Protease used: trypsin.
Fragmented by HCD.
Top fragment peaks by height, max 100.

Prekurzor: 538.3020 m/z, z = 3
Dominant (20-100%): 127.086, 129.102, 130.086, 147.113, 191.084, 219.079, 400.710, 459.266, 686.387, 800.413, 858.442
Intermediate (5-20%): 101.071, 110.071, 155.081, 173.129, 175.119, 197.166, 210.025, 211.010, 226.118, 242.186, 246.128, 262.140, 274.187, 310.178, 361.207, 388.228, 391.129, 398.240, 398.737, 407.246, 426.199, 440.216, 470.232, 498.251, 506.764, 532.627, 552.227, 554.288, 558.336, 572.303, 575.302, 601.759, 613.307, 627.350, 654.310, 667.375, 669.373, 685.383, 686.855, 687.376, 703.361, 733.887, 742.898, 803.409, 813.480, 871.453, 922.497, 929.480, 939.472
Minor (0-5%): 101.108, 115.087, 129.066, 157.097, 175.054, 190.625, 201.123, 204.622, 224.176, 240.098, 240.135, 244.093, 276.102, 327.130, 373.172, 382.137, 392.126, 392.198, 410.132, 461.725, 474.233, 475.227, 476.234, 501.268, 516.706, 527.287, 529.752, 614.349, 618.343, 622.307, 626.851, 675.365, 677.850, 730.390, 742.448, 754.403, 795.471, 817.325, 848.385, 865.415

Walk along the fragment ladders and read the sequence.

Given a precursor m/z of 538.3020 and a charge of 3+, the neutral mass equals 1611.884 Da.

We read the y series from the C-terminus, starting from water plus a proton (19.018):
y1 147.113: +128.095 = K
y2 262.140: +115.027 = D
y3 361.207: +99.067 = V
y4 476.234: +115.027 = D
y5 575.302: +99.068 = V
y6 703.361: +128.059 = Q
y7 800.413: +97.052 = P
y8 871.453: +71.040 = A
The gap from the last y ion to the whole peptide (MH+) is 741.44, which corresponds to unidentified residues

b series | from N-terminus | start H+ (1.007):
b2 242.186: +241.179 = a gap (could be K + L/I, in either order)
b(n) 614.349: +372.163 = perhaps W + W
b(n) 742.448: +128.099 = K
b(n) 813.480: +71.032 = A

So far the sequence reads [gap 241.179][gap 372.163]KAPQVDVDK, with masses in place of the unread parts.

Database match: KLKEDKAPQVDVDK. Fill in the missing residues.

Gap 241.179 -> KL (241.179)
Gap 372.163 -> KED (372.164)
Its calculated mass is 1611.883 Da, and the precursor gives 1611.884.

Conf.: confident, 99%
Interpreted peaks: y1 147.113; y2 262.140; y3 361.207; y4 476.234; y5 575.302; y6 703.361; y7 800.413; y7++ 400.710; y8 871.453; y11++ 622.307; y13++ 742.898; b2 242.186; b5 614.349; b6 742.448; b7 813.480; b7++ 407.246; b11++ 626.851; b13++ 733.887; y1-H2O 129.102; y1-NH3 130.086; y7-NH3++ 392.198; y11-H2O++ 613.307; y12-NH3++ 677.850; b2-H2O 224.176; b7-H2O 795.471; b7-H2O++ 398.240; b7-NH3++ 398.737; b12-H2O++ 667.375; a1 101.108; precursor-NH3+++ 532.627; int KED 373.172; int PQVD 440.216; int KEDK 501.268; int PQVDVD 654.310; imm Q 101.071; b11++ 13C 627.350
Probable co-eluting peptide: M[Oxidation]AGDQVANVR (2+, m/z 538.76): y1 175.119; b2 219.079; y2 274.187; b3 276.102; y3 388.228; b4 391.129; y4 459.266; y5 558.336; y8 858.442; y9 929.480